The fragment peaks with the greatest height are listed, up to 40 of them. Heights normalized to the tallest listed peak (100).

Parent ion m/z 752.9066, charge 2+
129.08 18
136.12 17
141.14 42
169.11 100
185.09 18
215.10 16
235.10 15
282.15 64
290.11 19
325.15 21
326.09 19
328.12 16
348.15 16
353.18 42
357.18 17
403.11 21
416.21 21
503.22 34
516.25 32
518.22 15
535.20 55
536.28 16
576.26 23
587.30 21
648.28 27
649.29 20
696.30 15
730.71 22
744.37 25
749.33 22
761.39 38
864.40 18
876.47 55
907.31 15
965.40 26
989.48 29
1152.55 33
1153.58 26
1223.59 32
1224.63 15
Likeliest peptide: PALAYLDIIC[+57.0215]EVK (secure)
PTMs: carbamidomethylation on C10
Calculated mass: 1503.8007 Da
Precursor mass error: -1.4 ppm
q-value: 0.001
Taxon: Trichodesmium erythraeum
Observed mass: 1503.799 Da
Assigned peaks: 535.20: y4, 648.28: y5, 761.39: y6, 876.47: y7, 989.48: y8, 1152.55: y9, 1223.59: y10, 169.11: b2, 282.15: b3, 353.18: b4, 516.25: b5, 129.08: y1-H2O, 357.18: y3-H2O, 518.22: y4-NH3, 141.14: a2, 325.15: a4, 136.12: imm(Y), 536.28: y4 isotope, 1153.58: y9 isotope, 1224.63: y10 isotope

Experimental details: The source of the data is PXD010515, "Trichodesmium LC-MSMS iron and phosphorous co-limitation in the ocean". Organism(s): Trichodesmium erythraeum IMS101. Sample details: strain: IMS101. Proteolysis was carried out with trypsin. Tandem mass spectra were obtained on Orbitrap Fusion. Fragments were measured at unit resolution, so match them within 0.5 m/z.